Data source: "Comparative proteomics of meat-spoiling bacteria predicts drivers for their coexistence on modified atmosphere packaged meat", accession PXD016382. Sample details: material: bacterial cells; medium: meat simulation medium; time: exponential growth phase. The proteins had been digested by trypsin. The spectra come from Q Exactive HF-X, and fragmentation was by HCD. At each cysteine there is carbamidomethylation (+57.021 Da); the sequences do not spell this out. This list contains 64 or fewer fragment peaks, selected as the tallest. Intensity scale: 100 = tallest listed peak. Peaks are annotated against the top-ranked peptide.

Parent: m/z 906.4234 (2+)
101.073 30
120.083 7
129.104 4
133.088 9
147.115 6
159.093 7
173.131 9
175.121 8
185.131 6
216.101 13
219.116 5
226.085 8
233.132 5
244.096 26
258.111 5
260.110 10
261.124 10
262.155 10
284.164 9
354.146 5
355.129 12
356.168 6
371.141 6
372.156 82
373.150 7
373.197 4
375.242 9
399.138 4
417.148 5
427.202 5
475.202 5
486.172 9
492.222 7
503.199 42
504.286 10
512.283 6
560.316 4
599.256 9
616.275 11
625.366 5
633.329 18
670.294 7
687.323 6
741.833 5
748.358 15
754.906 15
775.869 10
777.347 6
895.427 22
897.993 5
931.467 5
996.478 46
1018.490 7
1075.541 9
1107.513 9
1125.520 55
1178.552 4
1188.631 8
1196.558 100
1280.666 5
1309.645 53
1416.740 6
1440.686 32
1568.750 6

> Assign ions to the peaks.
[(1196.56, "y10+"), (372.16, "b3+"), (1125.52, "y9+"), (1309.65, "y11+"), (996.48, "y8+"), (503.20, "b4+"), (1440.69, "y12+"), (101.07, "immonium Q"), (244.10, "b2+"), (895.43, "y7+"), (633.33, "y5+"), (748.36, "y6+"), (216.10, "a2+"), (355.13, "b3-NH3+"), (260.11, "internal-QM"), (504.29, "y4+"), (775.87, "y13-H2O++"), (262.16, "y2+"), (1107.51, "y9-H2O+"), (599.26, "b5-NH3+"), (375.24, "y3+"), (486.17, "b4-NH3+"), (175.12, "y1+"), (226.09, "b2-H2O+"), (120.08, "immonium F"), (670.29, "b6-NH3+"), (185.13, "internal-LA"), (687.32, "b6+"), (1568.75, "y13+"), (354.15, "b3-H2O+"), (258.11, "internal-EQ"), (475.20, "a4+"), (373.20, "internal-QML"), (1178.55, "y10-H2O+")]

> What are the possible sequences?
- NEQMLAETFDEELSR (confidence 0.99)

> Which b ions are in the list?
b2, b3, b4 and b6.

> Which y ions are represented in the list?
y1, y2, y3, y4, y5, y6, y7, y8, y9, y10, y11, y12 and y13.

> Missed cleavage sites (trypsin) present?
Missed cleavages: none.